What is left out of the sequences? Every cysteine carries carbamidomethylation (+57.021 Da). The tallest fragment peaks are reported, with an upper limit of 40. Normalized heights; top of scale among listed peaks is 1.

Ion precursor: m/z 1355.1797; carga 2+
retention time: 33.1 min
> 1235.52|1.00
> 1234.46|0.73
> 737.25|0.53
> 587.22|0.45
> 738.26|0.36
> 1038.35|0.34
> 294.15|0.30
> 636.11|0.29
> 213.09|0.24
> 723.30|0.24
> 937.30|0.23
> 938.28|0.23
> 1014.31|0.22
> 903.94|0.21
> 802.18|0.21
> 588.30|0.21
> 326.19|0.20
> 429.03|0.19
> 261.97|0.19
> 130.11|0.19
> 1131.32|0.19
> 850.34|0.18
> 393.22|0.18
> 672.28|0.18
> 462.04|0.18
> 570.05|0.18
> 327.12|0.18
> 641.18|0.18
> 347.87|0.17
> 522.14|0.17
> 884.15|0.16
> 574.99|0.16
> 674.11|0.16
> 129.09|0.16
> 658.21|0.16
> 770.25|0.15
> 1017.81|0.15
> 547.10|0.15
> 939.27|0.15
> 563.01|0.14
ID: LVLNM[Oxidation]AENLDQSMPVTSITNEVFK
Probability correct: 98%
Theoretical neutral mass: 2708.3401 Da; Precursor error: +1.7 ppm; Intensity explained: 55%; Cleavages seen: 14 of 23; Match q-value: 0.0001; Organism: Drosophila melanogaster; Residues the ladder does not order: L1-V2, N4-M5, E7-L9, D10-M13, P14-V15, F23-K24
Fragment ions:
129.09 y1-18
130.11 y1-17
213.09 b2
294.15 y2
326.19 b3
393.22 y3
522.14 y4
570.05 b5-17
587.22 b5
588.30 b5 isotope
636.11 y5
641.18 b6-17
658.21 b6
737.25 y6
770.25 b7-17
850.34 y7
884.15 b8-17
937.30 y8
1014.31 b9
1038.35 y9
1234.46 y11

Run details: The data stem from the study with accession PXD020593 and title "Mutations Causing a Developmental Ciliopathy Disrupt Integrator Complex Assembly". Species listed for the study: Drosophila melanogaster and Homo sapiens. Conditions of this sample: strain: S2. Digested with trypsin. MS instrument: Orbitrap Fusion. Low-resolution MS/MS; allow 0.5 m/z on fragment masses.